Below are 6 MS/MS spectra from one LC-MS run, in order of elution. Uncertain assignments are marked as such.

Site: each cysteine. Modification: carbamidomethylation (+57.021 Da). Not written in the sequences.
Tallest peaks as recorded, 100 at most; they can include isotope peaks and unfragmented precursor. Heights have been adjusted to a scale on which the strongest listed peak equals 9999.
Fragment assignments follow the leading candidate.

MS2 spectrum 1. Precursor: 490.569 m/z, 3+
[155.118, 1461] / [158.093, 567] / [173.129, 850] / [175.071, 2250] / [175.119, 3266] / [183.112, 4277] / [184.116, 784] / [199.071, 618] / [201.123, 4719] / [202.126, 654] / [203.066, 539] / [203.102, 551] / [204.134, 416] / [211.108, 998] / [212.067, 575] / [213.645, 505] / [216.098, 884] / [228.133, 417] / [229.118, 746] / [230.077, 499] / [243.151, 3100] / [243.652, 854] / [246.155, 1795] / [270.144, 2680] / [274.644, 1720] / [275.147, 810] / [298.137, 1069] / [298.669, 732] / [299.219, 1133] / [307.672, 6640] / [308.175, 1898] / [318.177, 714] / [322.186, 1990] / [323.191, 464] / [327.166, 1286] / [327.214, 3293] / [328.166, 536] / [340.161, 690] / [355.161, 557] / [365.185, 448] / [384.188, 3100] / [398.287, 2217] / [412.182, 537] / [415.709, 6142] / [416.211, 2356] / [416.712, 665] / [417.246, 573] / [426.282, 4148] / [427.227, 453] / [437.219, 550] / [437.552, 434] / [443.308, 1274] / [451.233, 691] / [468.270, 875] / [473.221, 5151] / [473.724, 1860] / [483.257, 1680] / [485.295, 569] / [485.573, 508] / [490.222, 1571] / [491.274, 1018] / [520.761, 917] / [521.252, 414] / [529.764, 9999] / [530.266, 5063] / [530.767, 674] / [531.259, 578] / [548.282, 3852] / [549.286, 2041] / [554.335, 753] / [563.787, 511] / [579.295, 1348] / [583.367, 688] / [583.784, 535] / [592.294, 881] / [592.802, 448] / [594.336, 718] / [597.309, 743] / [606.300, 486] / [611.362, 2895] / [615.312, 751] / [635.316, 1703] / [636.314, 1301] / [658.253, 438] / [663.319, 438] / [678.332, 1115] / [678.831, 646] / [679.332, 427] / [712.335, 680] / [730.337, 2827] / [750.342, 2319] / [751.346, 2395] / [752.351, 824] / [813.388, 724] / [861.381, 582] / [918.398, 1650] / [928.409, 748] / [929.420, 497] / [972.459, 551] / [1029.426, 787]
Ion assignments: 175.119 is y1 +R | 485.295 is y4 +GPR | 243.151 is y4^2 | 307.672 is y5^2 +E | 365.185 is y6^2 +D | 415.709 is y7^2 +T | 473.221 is y8^2 +D | 529.764 is y9^2 +I | 579.295 is y10^2 +V | 678.332 is y12^2 +DT[-18.0106] | 230.077 is b3 +GGD | 412.182 is b5 +T[-18.0106]V | 158.093 is y1-NH3 | 468.270 is y4-NH3 | 597.309 is y5-NH3 | 298.669 is y5-H2O^2 | 712.335 is y6-NH3 | 813.388 is y7-NH3 | 928.409 is y8-NH3 | 520.761 is y9-H2O^2 | 521.252 is y9-NH3^2 | 212.067 is b3-H2O | 384.188 is a5 | 298.137 is int DT[-18.0106]V | 355.161 is int GDT[-18.0106]V | 243.652 is y4^2 13C | 308.175 is y5^2 13C | 416.211 is y7^2 13C | 416.712 is y7^2 13C2 | 473.724 is y8^2 13C | 530.266 is y9^2 13C | 530.767 is y9^2 13C2 | 678.831 is y12^2 13C | 679.332 is y12^2 13C2 | 929.420 is y8-NH3 13C
Hits:
1. GGDT[-18.0106]VIDTDEGPRR | 75%
2. GGD[-18.0106]TVIDTDEGPRR | 15%
Protein: Acetyl-CoA acetyltransferase (atoB, Q1LS84)

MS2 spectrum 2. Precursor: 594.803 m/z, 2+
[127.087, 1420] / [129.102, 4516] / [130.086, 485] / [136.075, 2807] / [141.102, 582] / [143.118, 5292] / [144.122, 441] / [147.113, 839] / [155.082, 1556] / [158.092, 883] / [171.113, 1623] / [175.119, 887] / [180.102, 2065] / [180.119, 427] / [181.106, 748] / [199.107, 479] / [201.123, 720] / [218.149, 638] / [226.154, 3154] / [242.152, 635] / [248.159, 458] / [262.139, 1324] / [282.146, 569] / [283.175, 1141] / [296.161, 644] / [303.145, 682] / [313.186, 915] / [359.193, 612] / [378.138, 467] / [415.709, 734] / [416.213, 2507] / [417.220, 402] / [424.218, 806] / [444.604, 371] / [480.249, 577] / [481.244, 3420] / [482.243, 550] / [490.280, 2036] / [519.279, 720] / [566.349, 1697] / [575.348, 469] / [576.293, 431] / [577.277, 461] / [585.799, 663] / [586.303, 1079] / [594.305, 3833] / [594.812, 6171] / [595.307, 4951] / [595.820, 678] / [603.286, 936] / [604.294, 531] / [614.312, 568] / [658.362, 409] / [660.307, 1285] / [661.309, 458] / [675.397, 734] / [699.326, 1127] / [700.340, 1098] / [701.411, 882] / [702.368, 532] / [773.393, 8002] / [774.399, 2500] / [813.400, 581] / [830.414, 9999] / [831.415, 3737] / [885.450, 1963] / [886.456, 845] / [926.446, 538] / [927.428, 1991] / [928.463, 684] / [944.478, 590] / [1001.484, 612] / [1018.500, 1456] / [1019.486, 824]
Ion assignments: 262.139 is y2 +KD | 359.193 is y3 +P | 416.213 is y4 +G | 699.326 is y7 +PAD | 1018.500 is y9 +YR | 171.113 is b2 +AV | 490.280 is b4 +YR | 658.362 is b6 +PA | 773.393 is b7 +D | 830.414 is b8 +G | 415.709 is b8^2 | 1001.484 is y9-NH3 | 813.400 is b8-NH3 | 519.279 is b10-H2O^2 | 143.118 is a2 | 585.799 is prec-H2O^2 | 127.087 is int GP-CO | 155.082 is int GP | 226.154 is int PK | 283.175 is int GPK | 136.075 is immonium Y | 144.122 is a2 13C | 417.220 is y4 13C | 774.399 is b7 13C | 831.415 is b8 13C
Hits:
1. AVYRPADGPKD | 99%
Protein: PGDYG protein (Rmet_0168, Q1LS22)

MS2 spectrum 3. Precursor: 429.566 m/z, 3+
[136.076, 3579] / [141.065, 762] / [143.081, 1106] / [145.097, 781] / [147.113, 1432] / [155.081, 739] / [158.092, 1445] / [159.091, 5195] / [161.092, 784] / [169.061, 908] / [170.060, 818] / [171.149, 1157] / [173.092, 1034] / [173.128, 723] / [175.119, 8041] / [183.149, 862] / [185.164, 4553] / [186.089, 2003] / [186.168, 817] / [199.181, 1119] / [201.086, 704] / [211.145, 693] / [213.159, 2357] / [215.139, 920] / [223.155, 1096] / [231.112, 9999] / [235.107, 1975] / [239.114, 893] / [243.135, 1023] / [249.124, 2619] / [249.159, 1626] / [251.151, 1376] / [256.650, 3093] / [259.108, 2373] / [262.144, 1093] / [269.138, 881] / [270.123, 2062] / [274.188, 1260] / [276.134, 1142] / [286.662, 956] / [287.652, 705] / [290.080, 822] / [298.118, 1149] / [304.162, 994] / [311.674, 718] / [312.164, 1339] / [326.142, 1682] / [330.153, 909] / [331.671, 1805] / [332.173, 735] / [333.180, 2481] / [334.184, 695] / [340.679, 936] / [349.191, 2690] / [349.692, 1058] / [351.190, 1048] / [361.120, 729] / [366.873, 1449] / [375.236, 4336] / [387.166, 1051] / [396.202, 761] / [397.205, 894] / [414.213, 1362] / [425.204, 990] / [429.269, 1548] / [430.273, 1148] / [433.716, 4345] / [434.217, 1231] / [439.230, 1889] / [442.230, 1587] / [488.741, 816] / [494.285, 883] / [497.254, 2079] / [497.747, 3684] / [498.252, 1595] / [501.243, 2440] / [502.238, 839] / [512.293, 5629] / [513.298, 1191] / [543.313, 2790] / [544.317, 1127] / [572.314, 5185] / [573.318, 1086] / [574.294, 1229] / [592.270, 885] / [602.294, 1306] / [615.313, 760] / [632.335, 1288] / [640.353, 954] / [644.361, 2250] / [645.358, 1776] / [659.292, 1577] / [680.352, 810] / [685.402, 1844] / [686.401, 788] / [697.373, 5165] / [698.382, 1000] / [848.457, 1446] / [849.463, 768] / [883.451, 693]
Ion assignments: 175.119 is y1 +R | 572.314 is y6 | 286.662 is y6^2 | 685.402 is y7 +I | 848.457 is y8 +Y | 366.873 is y10^3 +HL | 326.142 is b3 +STH | 439.230 is b4 +L | 602.294 is b5 +Y | 158.092 is y1-NH3 | 697.373 is b6-H2O | 349.191 is b6-H2O^2 | 161.092 is a2 | 574.294 is a5 | 414.213 is int HLY | 136.076 is immonium Y | 349.692 is b6-H2O^2 13C | 573.318 is y6 13C | 686.401 is y7 13C | 698.382 is b6-H2O 13C | 849.463 is y8 13C
Hits:
1. STHLYIVT[-18.0106]GASR | 90%
Protein: Short-chain alcohol dehydrogenases SDR (Rmet_1035, Q1LPK5)

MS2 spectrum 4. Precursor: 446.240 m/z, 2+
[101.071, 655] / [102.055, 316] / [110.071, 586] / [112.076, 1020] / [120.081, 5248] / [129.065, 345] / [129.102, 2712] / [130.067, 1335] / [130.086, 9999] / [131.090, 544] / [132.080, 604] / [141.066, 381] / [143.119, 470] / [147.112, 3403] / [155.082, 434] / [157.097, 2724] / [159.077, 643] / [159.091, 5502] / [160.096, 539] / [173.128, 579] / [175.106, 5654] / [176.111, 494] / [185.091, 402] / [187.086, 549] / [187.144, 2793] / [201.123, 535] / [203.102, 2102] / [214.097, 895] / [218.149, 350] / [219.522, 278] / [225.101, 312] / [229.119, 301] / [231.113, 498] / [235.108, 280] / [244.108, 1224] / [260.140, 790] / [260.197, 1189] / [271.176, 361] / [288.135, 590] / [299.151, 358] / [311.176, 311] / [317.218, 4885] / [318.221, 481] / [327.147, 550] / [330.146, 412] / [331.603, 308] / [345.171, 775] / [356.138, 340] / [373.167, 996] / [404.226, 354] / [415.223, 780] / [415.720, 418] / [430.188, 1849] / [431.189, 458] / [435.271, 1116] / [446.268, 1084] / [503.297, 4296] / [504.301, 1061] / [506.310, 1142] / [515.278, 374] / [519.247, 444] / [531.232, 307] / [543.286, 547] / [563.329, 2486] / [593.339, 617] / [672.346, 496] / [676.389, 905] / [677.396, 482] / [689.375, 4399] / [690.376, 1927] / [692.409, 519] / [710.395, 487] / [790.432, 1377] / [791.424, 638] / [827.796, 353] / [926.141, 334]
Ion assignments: 147.112 is y1 +K | 260.197 is y2 +L | 317.218 is y3 +G | 503.297 is y4 +W | 689.375 is y5 +W | 203.102 is b2 +TT | 129.102 is y1-H2O | 130.086 is y1-NH3 | 672.346 is y5-NH3 | 185.091 is b2-H2O | 175.106 is a2 | 244.108 is int WG | 260.140 is int TW-CO | 288.135 is int TW | 345.171 is int WW-CO | 373.167 is int WW | 430.188 is int WWG | 531.232 is int TWWG | 159.091 is immonium W | 131.090 is y1-NH3 13C | 160.096 is immonium W 13C | 176.111 is a2 13C | 318.221 is y3 13C | 431.189 is int WWG 13C | 504.301 is y4 13C | 690.376 is y5 13C
Hits:
1. TTWWGLK | 99%
Protein: Uncharacterized ABC-type transport system, periplasmic component/surface lipoprotein (Rmet_0794, Q1LQ96)

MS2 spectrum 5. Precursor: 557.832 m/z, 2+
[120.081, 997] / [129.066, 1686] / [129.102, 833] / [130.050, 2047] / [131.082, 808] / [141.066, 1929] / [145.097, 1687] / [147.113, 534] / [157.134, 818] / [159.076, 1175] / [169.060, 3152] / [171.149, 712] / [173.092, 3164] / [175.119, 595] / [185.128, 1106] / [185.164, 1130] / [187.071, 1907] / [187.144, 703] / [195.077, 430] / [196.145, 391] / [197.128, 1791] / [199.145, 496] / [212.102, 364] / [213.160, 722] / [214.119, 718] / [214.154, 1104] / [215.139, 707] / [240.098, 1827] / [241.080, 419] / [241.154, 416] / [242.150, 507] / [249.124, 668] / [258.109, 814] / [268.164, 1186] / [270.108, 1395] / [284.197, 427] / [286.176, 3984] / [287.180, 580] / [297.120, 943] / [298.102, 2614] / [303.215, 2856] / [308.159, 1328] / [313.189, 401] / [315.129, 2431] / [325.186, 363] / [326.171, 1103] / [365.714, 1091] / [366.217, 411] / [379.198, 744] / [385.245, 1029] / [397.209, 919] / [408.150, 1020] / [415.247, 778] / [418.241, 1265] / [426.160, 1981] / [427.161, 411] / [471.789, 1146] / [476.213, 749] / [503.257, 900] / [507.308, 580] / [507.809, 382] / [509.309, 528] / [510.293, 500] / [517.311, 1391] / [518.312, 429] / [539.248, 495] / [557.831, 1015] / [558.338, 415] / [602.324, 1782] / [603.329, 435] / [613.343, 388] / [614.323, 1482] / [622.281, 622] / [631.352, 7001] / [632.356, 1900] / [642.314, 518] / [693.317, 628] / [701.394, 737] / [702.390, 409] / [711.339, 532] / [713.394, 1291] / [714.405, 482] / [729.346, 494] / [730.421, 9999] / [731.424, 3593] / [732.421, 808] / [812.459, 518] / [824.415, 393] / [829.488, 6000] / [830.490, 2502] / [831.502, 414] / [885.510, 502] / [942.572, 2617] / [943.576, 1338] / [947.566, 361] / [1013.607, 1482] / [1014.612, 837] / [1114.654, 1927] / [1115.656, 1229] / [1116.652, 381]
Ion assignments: 147.113 is y1 +K | 303.215 is y2 +R | 418.241 is y3 +D | 517.311 is y4 +V | 631.352 is y5 +N | 730.421 is y6 +V | 365.714 is y6^2 | 829.488 is y7 +V | 415.247 is y7^2 | 942.572 is y8 +L | 471.789 is y8^2 | 1013.607 is y9 +A | 507.308 is y9^2 | 173.092 is b2 +TA | 286.176 is b3 +L | 385.245 is b4 +V | 812.459 is b8 | 129.102 is y1-H2O | 613.343 is y5-H2O | 614.323 is y5-NH3 | 713.394 is y6-NH3 | 268.164 is b3-H2O | 145.097 is a2 | 557.831 is prec^2 | 1114.654 is prec | 157.134 is int AL-CO | 171.149 is int VV-CO | 185.128 is int AL | 185.164 is int LV-CO | 199.145 is int VV | 213.160 is int LV | 214.119 is int VN | 284.197 is int ALV | 313.189 is int VVN | 287.180 is b3 13C | 366.217 is y6^2 13C | 507.809 is y9^2 13C | 518.312 is y4 13C | 558.338 is prec^2 13C | 632.356 is y5 13C | 731.424 is y6 13C | 732.421 is y6 13C2 | 830.490 is y7 13C | 943.576 is y8 13C | 1014.612 is y9 13C | 1115.656 is prec 13C | 1116.652 is prec 13C2
Hits:
1. TALVVNVDRK | 99%
Protein: 30S ribosomal protein S1 (rpsA, Q1LQG8)

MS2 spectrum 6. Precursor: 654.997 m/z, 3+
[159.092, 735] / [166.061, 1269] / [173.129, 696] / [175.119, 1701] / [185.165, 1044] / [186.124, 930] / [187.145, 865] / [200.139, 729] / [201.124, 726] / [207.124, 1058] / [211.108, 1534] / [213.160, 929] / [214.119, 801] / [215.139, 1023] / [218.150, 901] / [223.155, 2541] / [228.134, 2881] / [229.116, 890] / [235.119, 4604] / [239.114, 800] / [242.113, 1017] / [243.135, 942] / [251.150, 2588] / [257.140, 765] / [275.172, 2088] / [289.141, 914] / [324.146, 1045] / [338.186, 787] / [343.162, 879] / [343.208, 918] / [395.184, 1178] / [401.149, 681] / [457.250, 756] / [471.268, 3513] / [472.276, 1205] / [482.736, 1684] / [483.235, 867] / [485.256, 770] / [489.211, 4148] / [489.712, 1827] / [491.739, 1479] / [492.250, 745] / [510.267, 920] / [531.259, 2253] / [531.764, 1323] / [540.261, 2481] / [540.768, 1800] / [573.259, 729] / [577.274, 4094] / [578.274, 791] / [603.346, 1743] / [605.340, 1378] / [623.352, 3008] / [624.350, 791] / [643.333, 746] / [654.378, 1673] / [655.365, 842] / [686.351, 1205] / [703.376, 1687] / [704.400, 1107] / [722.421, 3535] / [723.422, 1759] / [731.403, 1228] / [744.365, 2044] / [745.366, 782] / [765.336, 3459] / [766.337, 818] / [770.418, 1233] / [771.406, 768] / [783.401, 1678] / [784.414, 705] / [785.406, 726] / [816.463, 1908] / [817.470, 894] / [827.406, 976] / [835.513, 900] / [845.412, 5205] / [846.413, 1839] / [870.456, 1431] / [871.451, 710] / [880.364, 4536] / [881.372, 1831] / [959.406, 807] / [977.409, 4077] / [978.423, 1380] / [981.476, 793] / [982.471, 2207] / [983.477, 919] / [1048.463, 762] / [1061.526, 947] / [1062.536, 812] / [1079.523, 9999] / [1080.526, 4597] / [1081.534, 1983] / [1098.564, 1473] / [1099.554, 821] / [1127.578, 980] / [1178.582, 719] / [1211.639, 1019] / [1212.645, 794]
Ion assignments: 175.119 is y1 +R | 577.274 is y5 | 289.141 is y5^2 | 765.336 is y7 +GM | 880.364 is y8 +N[+0.9840] | 977.409 is y9 +P | 489.211 is y9^2 | 1048.463 is y10 +A | 703.376 is b6 | 816.463 is b7 +L | 959.406 is y9-H2O | 686.351 is b6-NH3 | 401.149 is int PN[+0.9840]GM | 489.712 is y9^2 13C | 578.274 is y5 13C | 766.337 is y7 13C | 817.470 is b7 13C | 881.372 is y8 13C
Hits:
1. LKEAFNLVAPN[+0.9840]GMPSMSR | 90%
Protein: Uncharacterized stress-induced protein (Rmet_0855, Q1LQ35)

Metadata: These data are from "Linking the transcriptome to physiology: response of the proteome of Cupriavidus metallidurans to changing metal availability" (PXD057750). Source organism: Cupriavidus metallidurans CH34. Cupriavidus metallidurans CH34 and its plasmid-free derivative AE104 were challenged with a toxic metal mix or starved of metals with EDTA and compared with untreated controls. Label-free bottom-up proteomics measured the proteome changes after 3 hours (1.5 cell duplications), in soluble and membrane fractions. The sample: medium: Tris-buffered mineral salt medium with sodium gluconate. The digestion used trypsin. The instrument in this experiment was Orbitrap Exploris 480; ions were fragmented by HCD.